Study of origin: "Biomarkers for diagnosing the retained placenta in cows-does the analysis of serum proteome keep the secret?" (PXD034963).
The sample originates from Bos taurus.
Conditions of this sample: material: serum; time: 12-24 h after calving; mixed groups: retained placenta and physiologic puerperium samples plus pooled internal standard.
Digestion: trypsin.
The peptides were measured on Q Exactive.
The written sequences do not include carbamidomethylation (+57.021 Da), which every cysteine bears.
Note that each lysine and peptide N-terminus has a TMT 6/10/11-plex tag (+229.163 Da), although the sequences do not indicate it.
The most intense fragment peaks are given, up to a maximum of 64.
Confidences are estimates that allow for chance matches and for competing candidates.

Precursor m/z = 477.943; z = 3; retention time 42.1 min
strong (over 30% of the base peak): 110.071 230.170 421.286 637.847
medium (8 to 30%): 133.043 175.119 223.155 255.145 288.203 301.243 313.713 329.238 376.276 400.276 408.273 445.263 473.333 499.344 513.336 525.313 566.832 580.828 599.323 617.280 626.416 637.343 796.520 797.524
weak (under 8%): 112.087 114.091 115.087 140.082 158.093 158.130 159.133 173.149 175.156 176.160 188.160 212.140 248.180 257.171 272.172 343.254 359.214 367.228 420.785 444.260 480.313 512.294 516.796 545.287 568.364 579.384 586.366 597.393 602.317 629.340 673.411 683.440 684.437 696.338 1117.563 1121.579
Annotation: whole tag 230.170; y1 175.119; b3 2+ 408.273; b3-H2O 797.524; y2-NH3 255.145; y5 617.280; b6 2+ 580.828; immonium C(cam) 133.043; y1-NH3 158.093; immonium R-NH3 112.087; b5 2+ 516.796; y7 2+ 545.287; b1 343.254; y2 272.172
Peptide call: IKDCGQPR
P(correct): 99%
Elemental formula: C55[13C]8H108N16[15N]2O17S
Share of listed intensity explained: 30%
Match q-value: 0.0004
Precursor neutral mass: 1430.807 Da
Order not shown by the fragments: K2-D3, C4-G5
Another precursor seems to contribute: VAVSSCSSHIR [z=3] - y2 288.203; b2 400.276; b3 499.344; y4 512.294; y5 599.323; b5 673.411